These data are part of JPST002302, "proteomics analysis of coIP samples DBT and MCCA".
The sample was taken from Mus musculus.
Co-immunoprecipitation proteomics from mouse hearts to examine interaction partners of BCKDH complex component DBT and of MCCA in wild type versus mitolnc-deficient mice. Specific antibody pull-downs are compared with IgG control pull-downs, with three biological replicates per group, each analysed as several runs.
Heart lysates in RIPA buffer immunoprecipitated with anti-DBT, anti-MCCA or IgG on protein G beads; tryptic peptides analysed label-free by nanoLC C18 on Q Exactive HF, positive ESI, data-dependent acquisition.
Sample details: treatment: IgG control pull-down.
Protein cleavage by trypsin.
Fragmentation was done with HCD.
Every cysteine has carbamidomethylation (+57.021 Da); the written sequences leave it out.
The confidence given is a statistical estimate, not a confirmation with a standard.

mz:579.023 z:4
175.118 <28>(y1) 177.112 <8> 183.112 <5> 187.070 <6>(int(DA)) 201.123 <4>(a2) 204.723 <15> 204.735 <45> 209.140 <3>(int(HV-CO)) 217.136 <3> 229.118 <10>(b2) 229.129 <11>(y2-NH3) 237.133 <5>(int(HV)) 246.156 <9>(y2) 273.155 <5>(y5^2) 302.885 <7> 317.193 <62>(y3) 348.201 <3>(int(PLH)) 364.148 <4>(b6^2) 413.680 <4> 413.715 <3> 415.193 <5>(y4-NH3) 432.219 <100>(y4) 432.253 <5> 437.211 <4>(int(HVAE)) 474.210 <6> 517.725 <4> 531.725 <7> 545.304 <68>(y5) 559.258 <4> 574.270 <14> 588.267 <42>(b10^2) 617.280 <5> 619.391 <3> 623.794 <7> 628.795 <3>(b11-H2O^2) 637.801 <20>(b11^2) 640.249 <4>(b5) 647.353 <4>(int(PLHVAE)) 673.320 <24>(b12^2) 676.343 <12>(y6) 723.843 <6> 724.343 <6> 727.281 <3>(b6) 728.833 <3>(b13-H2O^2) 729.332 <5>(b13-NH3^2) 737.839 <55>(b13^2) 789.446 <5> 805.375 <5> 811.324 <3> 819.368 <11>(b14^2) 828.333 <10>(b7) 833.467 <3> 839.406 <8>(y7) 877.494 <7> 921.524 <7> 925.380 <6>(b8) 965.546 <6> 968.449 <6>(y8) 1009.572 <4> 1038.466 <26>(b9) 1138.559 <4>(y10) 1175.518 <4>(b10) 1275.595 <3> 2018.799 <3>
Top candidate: LDNCHSTPLHVAEYMLDAAR, probability 99%
Mods: only the fixed ones | Explained intensity: 74% | Bond coverage: 16 of 19 | Source protein: Glycogen debranching enzyme (Agl, F8VPN4) | Precursor neutral mass: 2312.063 Da